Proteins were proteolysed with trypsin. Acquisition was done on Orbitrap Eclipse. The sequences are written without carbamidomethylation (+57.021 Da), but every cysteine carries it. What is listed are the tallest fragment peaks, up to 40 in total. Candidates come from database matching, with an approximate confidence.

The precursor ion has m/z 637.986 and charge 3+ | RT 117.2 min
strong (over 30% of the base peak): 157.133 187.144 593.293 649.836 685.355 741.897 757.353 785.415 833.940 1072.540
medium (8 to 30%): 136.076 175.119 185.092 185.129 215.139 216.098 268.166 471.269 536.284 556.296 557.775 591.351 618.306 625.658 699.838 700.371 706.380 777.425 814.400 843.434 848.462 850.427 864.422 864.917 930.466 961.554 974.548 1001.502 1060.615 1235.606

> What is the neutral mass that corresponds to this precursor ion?
It is 1910.936 Da, since (m/z − 1.00728) × 3 gives that value.

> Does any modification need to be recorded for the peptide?
No modification to report.

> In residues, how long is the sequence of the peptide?
A total of 17 residues.

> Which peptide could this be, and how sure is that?
ALTIDYYAASHDTLTTR
Probability correct: 0.99

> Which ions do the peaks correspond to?
157.133,a2
757.353,y13^2
1072.540,y10
1001.502,y9
930.466,y8
699.838,y12^2
706.380,y6
864.917,y15^2 iso1
175.119,y1
136.076,imm. Y
864.422,y15^2
185.129,b2
843.434,y7
618.306,y11^2
268.166,b3-H2O
1235.606,y11
591.351,y5

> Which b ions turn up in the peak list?
b2.

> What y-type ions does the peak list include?
y1, y5, y6, y7, y8, y9, y10, y11, y12, y13 and y15.